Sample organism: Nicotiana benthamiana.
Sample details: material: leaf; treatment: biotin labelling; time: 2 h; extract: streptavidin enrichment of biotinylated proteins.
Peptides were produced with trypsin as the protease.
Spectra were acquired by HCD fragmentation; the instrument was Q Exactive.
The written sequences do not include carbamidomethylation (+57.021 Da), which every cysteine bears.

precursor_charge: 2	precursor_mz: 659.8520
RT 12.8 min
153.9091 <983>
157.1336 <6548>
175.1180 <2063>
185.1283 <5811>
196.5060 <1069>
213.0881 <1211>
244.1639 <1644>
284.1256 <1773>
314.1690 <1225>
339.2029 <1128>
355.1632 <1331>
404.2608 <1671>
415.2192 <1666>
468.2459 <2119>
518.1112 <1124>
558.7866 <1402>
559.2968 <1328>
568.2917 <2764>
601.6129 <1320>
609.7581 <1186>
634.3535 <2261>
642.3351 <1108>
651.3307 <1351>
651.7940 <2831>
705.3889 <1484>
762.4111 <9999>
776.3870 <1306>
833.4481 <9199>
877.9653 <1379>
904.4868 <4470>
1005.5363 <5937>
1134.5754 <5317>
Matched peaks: 157.1336: a(2), 185.1283: b(2), 314.1690: b(3), 404.2608: y(3), 415.2192: b(4), 468.2459: b(5)-H2O, 558.7866: y(11)-H2O++, 634.3535: y(5), 705.3889: y(6), 762.4111: y(7), 833.4481: y(8), 904.4868: y(9), 1005.5363: y(10), 1134.5754: y(11)
Assignment: AIETAAGATETRK (99%)
Modified residues: none; Elemental formula: C54H95N17O21; Error: +0.5 ppm; Intensity explained: 69%; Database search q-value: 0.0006; Specificity: one end was not made by the enzyme